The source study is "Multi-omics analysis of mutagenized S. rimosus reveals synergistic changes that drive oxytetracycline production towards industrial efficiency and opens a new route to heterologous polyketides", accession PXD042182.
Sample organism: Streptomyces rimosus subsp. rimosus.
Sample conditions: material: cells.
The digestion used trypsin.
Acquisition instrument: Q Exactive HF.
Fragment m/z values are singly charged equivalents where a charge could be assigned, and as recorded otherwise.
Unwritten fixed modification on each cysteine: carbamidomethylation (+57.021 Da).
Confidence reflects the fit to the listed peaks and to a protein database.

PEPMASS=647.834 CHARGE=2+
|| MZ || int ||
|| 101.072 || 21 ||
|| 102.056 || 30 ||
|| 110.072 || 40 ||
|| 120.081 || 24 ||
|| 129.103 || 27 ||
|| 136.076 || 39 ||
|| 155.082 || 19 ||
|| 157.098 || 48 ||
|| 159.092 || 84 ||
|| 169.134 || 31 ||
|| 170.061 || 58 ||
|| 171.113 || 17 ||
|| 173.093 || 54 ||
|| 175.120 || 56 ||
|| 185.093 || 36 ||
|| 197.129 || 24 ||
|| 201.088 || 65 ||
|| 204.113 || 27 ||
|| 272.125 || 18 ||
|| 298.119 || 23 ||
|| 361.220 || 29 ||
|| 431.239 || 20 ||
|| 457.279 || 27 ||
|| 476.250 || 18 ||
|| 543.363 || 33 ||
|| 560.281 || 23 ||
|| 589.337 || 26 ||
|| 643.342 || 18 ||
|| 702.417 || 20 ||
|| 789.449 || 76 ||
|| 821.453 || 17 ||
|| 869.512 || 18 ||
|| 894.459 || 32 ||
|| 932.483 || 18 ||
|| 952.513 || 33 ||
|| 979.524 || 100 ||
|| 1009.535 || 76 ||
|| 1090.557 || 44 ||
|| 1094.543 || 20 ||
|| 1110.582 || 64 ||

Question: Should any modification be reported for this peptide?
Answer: No, none to report.

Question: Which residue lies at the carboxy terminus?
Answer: Arginine, i.e. R.

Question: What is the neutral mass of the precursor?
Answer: From (m/z − 1.00728) × 2 we get 1293.653 Da.

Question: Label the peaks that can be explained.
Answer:
y(1) +R: 175.12
y(3) +SV: 361.22
y(4) +D: 476.25
y(5) +I: 589.34
y(6) +L: 702.42
y(7) +S: 789.45
y(8) +Y: 952.51
y(9) +G: 1009.54
y(10) +T: 1110.58
b(2) +SP: 185.09
a(2): 157.10
immonium Y: 136.08

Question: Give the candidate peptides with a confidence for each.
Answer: SPTGYSLIDSVR
Probability: 0.99
Other contenders: none